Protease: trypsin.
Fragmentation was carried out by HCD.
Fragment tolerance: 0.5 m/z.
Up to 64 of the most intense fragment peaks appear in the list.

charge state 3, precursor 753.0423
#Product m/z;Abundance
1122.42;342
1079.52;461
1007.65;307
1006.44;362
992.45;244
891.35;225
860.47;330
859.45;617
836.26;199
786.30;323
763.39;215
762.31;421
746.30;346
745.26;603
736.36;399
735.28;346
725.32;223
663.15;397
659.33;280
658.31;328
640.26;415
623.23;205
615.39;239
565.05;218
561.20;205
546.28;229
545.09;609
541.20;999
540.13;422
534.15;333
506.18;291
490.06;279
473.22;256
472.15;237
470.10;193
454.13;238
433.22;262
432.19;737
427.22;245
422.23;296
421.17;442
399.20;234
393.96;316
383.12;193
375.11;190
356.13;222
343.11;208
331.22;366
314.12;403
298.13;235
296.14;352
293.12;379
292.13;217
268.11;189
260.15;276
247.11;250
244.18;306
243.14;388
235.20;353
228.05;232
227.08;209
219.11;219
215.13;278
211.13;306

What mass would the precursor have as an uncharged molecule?
2256.105 Da, calculated as (m/z − 1.00728) × 3.

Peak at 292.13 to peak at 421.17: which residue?
The two peaks differ by 129.04; this matches glutamate (E), residue mass 129.04.

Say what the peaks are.
y4 432.19
y8 859.45
y5 545.09
y7 745.26
b4 421.17
b7 762.31
b6 663.15
y3 331.22
y9 1006.44
y7 M+1 746.30
b5 534.15
y8 M+1 860.47
y6 658.31
a5 506.18
y2 260.15
y4 M+1 433.22
y5 M+1 546.28
b3 292.13
b7 M+1 763.39
y10^2+ 561.20

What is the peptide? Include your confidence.
- AGYEIEVQDMDFNSLITALK | 0.99